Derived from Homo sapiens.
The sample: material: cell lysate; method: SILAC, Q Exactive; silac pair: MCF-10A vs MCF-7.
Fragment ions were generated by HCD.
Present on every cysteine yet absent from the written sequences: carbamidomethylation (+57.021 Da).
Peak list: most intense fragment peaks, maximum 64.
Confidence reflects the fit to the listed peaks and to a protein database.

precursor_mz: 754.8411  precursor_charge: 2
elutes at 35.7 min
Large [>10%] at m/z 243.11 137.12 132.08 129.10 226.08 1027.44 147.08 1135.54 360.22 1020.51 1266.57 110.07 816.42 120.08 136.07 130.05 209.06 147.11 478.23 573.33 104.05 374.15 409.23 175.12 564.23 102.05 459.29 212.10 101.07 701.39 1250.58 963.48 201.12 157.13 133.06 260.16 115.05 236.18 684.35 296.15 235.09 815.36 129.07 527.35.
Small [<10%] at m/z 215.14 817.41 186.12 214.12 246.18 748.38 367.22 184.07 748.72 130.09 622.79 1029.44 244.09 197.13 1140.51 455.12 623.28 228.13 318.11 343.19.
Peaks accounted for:
147.11: y1
246.18: y2
360.22: y3
459.29: y4
573.33: y5
701.39: y6
816.42: y7
963.48: y8
1020.51: y9
1135.54: y10
1266.57: y11
243.11: b2
374.15: b3
129.10: y1-18
130.09: y1-17
343.19: y3-17
226.08: b2-17
101.07: immonium Q
104.05: immonium M
120.08: immonium F
Top candidate: NQMDGFDQNVNVK
ID confidence: high
Other possibilities: none
Modifications: none
Calculated monoisotopic mass: 1507.6725 Da
Taxon: Homo sapiens
Observed mass: 1507.668 Da